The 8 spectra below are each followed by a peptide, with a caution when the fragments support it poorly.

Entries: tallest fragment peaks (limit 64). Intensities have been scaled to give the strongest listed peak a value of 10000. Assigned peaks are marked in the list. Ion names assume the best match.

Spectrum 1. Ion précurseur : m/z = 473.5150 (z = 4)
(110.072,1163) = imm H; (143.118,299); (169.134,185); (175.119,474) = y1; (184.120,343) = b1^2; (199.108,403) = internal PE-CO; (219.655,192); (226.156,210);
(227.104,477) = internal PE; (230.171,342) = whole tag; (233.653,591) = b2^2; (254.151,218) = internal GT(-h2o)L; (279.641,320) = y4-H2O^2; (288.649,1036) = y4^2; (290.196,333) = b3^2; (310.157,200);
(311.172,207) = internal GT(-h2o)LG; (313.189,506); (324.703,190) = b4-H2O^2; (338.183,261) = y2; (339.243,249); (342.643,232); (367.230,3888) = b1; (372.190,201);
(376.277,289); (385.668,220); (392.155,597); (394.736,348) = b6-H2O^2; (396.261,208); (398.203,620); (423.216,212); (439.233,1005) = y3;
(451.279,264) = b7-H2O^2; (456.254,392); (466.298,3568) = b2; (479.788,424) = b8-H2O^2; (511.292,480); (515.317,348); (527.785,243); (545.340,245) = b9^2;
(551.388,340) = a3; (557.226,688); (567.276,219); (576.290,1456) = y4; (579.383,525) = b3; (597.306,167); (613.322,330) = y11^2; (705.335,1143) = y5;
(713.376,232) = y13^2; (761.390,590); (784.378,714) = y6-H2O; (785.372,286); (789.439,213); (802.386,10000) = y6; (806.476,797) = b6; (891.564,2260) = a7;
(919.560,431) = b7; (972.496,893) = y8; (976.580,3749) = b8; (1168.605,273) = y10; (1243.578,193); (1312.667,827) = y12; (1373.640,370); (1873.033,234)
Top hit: (tmt)-HVLSGT(-h2o)LGIPEHTYR (medium); else (tmt)-HVLS(-h2o)GTLGIPEHTYR (very low)
The fragments leave the site open.
Source protein: Thy-1 membrane glycoprotein (Thy1, P01831)

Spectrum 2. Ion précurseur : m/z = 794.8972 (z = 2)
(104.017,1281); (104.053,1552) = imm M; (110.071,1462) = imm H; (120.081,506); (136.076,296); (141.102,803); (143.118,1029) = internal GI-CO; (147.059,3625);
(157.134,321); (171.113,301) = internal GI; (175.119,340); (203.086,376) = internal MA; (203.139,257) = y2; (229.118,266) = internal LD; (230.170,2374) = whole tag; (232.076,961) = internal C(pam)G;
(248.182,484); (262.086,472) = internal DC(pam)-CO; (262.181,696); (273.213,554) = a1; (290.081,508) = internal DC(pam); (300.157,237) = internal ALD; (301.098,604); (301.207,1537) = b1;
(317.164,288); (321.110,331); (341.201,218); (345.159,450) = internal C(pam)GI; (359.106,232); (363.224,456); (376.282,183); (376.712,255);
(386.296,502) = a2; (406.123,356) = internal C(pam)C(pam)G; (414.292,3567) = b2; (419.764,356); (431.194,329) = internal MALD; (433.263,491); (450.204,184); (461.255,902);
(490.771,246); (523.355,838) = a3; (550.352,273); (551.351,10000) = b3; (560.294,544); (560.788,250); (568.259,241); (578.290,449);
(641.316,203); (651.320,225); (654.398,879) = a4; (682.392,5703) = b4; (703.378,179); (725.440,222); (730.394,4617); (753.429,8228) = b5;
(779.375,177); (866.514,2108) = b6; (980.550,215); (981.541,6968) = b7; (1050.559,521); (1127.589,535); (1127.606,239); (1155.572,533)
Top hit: (tmt)-AIHMALDC(pam)C(pam)GIA (high)
Mass error: +1.5 ppm; Source protein: CD9 antigen (Cd9, P40240)

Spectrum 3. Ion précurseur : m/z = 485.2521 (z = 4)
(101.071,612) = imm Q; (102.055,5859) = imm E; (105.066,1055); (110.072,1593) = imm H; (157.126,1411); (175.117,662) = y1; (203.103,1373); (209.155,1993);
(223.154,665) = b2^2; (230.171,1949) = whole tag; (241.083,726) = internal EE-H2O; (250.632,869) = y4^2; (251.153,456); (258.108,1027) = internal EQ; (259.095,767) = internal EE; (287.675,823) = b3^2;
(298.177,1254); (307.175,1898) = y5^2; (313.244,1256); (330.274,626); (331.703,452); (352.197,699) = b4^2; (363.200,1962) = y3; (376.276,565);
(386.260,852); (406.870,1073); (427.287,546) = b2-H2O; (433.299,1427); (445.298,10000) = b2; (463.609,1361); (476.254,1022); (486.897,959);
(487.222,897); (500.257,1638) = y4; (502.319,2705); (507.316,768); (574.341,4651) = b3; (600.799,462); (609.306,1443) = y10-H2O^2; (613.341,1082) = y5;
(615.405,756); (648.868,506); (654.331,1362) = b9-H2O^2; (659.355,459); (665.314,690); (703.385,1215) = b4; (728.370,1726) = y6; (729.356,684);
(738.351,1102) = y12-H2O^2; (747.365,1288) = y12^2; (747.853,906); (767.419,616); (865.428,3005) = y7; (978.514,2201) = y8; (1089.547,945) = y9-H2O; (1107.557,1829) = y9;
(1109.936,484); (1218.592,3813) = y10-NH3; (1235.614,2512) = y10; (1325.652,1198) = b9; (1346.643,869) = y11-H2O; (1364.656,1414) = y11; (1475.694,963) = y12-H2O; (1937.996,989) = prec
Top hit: SK(tmt)EEQELHDIHSTR (high)
Mass error: -0.7 ppm; Source protein: Neuronal membrane glycoprotein M6-a (Gpm6a, P35802)

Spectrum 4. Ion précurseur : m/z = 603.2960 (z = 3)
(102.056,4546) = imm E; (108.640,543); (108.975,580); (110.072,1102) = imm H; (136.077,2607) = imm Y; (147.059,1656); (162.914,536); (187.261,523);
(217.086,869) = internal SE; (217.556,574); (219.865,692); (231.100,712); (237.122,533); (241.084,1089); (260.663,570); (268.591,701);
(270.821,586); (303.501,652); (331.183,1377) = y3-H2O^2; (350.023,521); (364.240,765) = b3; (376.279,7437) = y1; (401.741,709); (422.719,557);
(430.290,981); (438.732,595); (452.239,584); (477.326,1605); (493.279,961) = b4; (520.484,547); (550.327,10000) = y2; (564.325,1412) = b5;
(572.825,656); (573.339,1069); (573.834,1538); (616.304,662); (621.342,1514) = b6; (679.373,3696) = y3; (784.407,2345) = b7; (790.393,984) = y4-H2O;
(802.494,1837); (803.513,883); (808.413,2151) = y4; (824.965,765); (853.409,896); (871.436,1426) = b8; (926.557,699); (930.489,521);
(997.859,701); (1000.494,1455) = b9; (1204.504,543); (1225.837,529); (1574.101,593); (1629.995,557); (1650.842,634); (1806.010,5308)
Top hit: IIHEAGYSEEEC(pam)K(tmt) (high)
Mass error: +0.0 ppm; Source protein: Guanine nucleotide-binding protein G(i) subunit alpha-1 (Gnai1, B2RSH2)

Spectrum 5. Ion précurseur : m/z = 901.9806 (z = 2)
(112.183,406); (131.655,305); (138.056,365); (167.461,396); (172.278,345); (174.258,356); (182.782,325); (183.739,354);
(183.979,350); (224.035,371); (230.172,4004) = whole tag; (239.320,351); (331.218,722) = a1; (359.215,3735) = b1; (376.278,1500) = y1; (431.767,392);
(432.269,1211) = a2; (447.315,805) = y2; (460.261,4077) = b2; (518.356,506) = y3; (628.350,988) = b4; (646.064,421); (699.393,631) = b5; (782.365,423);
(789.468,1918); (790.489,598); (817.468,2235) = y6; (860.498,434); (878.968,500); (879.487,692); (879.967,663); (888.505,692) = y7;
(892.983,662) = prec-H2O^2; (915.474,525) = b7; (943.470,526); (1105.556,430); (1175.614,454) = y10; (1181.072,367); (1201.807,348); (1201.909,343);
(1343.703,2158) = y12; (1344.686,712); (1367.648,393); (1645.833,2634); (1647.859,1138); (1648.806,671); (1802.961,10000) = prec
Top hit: (tmt)-ETPAASEAPSS(fo)AAK(tmt) (low); else (tmt)-ETPAASEAPS(fo)SAAK(tmt) (low); else (tmt)-ETPAAS(fo)EAPSSAAK(tmt) (very low)
The fragments leave the site open.
Source protein: Brain acid soluble protein 1 (Basp1, Q91XV3)

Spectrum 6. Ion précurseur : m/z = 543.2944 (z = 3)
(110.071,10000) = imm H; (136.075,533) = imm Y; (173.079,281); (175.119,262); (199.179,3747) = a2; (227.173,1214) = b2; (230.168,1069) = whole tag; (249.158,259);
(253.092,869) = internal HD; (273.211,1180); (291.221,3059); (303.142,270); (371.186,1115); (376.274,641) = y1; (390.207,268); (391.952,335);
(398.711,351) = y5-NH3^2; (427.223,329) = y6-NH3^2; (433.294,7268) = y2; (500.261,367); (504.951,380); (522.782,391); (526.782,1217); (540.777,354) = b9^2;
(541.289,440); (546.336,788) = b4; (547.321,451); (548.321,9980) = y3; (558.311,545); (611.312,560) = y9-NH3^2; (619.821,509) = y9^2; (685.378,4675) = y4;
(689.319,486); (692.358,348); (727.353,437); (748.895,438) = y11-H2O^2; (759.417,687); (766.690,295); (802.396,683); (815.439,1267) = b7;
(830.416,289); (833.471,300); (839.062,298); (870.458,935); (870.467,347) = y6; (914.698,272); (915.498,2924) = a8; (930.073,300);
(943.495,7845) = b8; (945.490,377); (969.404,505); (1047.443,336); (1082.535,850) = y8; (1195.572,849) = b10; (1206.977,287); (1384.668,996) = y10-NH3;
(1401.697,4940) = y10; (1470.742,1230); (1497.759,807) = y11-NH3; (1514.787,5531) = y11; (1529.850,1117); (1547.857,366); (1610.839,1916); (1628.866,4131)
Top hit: ILYRPDGQHDGK(tmt) (high)
Mass error: -4.1 ppm; Source protein: Contactin-1 (Cntn1, P12960)

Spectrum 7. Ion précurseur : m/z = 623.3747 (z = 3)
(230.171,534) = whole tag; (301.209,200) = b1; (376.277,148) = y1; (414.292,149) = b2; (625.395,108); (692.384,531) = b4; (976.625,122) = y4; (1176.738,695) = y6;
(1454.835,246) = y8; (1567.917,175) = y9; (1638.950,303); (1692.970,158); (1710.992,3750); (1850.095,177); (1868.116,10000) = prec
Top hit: (tmt)-ALYS(fo)SIK(tmt)NEK(tmt) (low)

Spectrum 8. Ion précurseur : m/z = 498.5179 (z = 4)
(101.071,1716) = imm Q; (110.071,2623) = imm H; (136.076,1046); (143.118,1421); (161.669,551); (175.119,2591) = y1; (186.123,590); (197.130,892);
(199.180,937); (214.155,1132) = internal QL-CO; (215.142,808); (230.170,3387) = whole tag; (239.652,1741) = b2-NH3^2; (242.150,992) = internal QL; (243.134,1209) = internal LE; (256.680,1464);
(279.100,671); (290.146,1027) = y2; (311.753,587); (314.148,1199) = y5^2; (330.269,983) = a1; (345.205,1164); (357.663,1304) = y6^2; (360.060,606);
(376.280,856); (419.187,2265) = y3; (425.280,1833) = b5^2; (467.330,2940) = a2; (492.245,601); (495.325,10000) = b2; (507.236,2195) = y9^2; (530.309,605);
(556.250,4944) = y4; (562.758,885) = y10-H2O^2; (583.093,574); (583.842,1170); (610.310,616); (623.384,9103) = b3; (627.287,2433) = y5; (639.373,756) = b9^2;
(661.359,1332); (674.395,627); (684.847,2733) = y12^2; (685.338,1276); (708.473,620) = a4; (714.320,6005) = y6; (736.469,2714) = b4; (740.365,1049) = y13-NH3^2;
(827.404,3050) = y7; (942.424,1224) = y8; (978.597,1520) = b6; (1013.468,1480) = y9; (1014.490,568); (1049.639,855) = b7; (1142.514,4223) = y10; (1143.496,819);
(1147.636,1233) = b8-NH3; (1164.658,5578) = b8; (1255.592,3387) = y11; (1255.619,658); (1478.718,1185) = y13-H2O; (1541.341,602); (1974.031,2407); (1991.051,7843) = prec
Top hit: K(tmt)HQLLEADISAHEDR (high)
Mass error: -0.5 ppm; Source protein: Spectrin alpha chain, non-erythrocytic 1 (Sptan1, P16546)

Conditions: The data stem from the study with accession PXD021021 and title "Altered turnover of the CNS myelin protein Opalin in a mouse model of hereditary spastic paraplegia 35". Sample from Mus musculus. Peptides were produced with trypsin as the protease. Acquisition was done on LTQ Orbitrap Velos. The peak lists were processed by MaxQuant, which moves fragments of known charge to their 1+ m/z.